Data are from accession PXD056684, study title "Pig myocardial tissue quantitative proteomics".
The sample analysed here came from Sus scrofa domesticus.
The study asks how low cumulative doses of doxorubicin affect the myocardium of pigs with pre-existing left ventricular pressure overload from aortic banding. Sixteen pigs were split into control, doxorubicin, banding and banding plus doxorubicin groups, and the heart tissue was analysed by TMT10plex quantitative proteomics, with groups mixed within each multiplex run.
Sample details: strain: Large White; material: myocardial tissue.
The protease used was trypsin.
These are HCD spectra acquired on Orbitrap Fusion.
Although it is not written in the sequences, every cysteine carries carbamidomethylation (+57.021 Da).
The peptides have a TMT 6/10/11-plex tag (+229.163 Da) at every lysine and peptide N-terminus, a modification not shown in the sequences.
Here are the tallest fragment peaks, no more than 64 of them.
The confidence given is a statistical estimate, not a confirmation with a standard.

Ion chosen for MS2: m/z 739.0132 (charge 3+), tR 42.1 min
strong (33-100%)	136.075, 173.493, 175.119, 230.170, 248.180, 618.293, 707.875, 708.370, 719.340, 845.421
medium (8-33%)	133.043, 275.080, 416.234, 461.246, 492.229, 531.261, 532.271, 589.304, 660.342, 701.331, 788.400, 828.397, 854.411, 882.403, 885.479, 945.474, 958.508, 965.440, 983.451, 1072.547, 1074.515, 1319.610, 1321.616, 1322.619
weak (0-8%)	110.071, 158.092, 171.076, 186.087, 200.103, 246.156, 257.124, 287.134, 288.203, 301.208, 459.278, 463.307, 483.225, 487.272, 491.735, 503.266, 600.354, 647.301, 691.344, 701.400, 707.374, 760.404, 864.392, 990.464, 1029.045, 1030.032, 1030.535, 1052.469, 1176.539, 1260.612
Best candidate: ADSDTYTCNIGQAQSQAR (prob. 99%)
Mods: only the fixed ones
Elemental formula: C86[13C]4H144N27[15N]O35S
Calculated monoisotopic mass: 2214.0174 Da
Error: +0.2 ppm
Matched intensity: 60%
Bond coverage: 16 of 17
Residues the ladder does not order: S15-Q16
What each peak is: immonium C(cam) at 133.043, immonium Y at 136.075, y1-NH3 at 158.092, y1 at 175.119, int(GQ) at 186.087, int(QA) at 200.103, whole tag at 230.170, y2 at 246.156, int(GQA) at 257.124, int(CN) at 275.080, int(AQS) at 287.134, b1 at 301.208, b2 at 416.234, y4 at 461.246, b3 at 503.266, y5 at 589.304, b4 at 618.293, y6 at 660.342, a5 at 691.344, b5-H2O at 701.331, b5 at 719.340, y7 at 788.400, y8-NH3 at 828.397, y8 at 845.421, a6 at 854.411, b6-H2O at 864.392, b6 at 882.403, y9 at 958.508, b7-H2O at 965.440, b7 at 983.451, y10 at 1072.547